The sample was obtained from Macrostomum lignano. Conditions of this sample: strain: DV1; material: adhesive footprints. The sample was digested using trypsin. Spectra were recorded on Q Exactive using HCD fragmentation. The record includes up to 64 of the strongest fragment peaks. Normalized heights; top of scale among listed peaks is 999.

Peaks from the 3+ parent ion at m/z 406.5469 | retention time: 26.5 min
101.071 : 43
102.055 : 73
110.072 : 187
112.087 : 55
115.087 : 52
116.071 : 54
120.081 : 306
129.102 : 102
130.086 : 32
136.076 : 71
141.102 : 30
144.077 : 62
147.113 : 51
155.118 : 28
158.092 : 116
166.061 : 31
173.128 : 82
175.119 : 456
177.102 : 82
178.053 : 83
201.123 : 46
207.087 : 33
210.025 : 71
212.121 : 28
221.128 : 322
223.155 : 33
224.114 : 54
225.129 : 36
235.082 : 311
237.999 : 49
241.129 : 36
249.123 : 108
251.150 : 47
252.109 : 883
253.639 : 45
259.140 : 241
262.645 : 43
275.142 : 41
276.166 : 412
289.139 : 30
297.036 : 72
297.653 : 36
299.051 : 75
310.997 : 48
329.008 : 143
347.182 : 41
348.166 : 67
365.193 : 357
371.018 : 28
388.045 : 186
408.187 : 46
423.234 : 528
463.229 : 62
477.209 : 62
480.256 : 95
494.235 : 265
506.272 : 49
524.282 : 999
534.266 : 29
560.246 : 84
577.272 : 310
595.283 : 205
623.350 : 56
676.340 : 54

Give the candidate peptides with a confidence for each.
NHIETVTFTR (confident)

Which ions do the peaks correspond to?
102.055 E immonium | 110.072 H immonium | 112.087 R-NH3 immonium | 120.081 F immonium | 158.092 y1-NH3 | 173.128 internal TV-CO | 175.119 y1 | 201.123 internal TV | 212.121 y3(2+) | 221.128 internal TF-CO | 223.155 internal HI-CO | 224.114 a2 | 235.082 b2-NH3 | 249.123 internal TF | 251.150 internal HI | 252.109 b2 | 253.639 y4-H2O(2+) | 259.140 y2-NH3 | 262.645 y4(2+) | 276.166 y2 | 289.139 b5-H2O(2+) | 347.182 b3-H2O | 348.166 b3-NH3 | 365.193 b3 | 423.234 y3 | 477.209 b4-NH3 | 494.235 b4 | 506.272 y4-H2O | 524.282 y4 | 577.272 b5-H2O | 595.283 b5 | 623.350 y5 | 676.340 b6-H2O

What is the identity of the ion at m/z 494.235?
For m/z 494.235, the assignment is b4: the first 4 residues (NHIE), charge 1+.

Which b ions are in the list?
b2, b3, b4 and b5.

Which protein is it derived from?
VWFA domain-containing protein (A0A1I8G8D6), residues 1855 to 1864; the same sequence is also encoded elsewhere (other genes: 1).